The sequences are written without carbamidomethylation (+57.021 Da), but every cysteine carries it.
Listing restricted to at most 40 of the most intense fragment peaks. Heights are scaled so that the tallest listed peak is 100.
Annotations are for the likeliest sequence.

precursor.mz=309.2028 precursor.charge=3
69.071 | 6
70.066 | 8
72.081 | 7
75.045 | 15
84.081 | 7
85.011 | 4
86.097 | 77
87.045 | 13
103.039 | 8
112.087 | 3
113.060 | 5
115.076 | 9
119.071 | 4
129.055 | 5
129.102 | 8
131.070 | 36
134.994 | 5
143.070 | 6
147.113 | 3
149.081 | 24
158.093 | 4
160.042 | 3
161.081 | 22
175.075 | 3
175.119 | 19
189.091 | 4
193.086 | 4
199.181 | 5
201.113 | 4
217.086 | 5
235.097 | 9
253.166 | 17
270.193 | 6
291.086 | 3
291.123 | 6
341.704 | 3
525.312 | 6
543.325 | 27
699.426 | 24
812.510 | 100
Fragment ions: 175.119 [y1 +R], 543.325 [y5], 699.426 [y6 +R], 812.510 [y7 +I], 158.093 [y1-NH3], 270.193 [y2-H2O], 525.312 [y5-H2O], 341.704 [y6-NH3++], 199.181 [a2], 70.066 [immonium P], 86.097 [immonium L/I], 112.087 [immonium R-NH3]
Possible peptides:
- IIRPSALR, probability 99%
Modified residues: none; Precursor error: -0.3 ppm; Organism: Saccharomyces cerevisiae; Neutral mass: 924.587 Da; Residues the ladder does not order: P4-L7

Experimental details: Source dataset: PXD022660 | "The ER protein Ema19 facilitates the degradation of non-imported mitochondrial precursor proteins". Species in the dataset: Chlamydomonas reinhardtii and Saccharomyces cerevisiae. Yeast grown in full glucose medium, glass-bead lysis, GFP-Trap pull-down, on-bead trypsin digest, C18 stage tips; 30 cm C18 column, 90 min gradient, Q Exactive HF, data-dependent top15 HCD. The sample: material: cell lysate; medium: full medium with 2% glucose; extract: GFP-Trap co-immunoprecipitation, on-bead tryptic digest. Proteins were cut into peptides with trypsin. Acquisition was done on Q Exactive HF. Where isotope peaks gave a fragment's charge, it was converted to its singly charged m/z.